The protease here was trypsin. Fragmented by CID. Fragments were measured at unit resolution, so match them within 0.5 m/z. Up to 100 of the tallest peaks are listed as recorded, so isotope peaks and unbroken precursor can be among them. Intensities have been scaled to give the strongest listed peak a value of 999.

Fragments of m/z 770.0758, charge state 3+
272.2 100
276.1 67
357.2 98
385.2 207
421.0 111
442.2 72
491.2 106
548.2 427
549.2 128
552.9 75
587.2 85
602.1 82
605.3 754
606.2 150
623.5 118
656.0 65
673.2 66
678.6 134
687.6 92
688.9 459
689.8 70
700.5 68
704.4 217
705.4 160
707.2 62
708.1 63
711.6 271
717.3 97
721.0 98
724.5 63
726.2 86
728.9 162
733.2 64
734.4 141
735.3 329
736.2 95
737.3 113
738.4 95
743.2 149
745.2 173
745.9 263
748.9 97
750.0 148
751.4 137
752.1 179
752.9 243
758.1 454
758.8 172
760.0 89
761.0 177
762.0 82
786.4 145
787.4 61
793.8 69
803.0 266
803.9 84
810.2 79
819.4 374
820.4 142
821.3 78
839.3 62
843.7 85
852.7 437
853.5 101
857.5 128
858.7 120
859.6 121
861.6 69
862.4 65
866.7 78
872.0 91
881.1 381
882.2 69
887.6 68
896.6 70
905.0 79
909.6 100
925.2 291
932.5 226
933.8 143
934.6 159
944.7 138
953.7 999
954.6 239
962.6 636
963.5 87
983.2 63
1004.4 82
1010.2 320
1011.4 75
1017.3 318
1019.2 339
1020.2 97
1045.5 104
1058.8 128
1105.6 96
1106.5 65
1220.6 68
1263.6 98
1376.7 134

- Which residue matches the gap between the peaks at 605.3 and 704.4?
  A residue mass of 99.1, that of valine (V), matches the observed gap of 99.1.

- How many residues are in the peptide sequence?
  A total of 24 residues.

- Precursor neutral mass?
  2307.206 Da, i.e. (m/z − 1.00728) × 3.

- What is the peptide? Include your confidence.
  SALIGGSSLAFTSAILDVGGNTTR - near certain

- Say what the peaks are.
  605.3: y6, 962.6: y20 2+, 688.9: b15 2+, 852.7: b18 2+, 548.2: y5, 881.1: b19 2+, 819.4: y8, 1019.2: y21 2+, 1010.2: y21-H2O 2+, 1017.3: b22 2+, 803.0: b17 2+, 745.9: b16 2+, 932.5: y9, 704.4: y7, 385.2: b4, 606.2: y6 isotope, 786.4: b9, 820.4: y8 isotope, 1376.7: b15, 549.2: y5 isotope, 857.5: b10, 623.5: b14-H2O 2+, 491.2: y4, 1045.5: y10, 909.6: b20 2+, 272.2: b3, 1263.6: b14, 357.2: a4, 1105.6: b12, 872.0: b19-H2O 2+, 726.2: y14 2+, 843.7: b18-H2O 2+, 442.2: b5, 896.6: y18-H2O 2+, 276.1: y2, 673.2: b8, 1106.5: b12 isotope, 787.4: b9 isotope

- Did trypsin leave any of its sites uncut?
  Count: 0.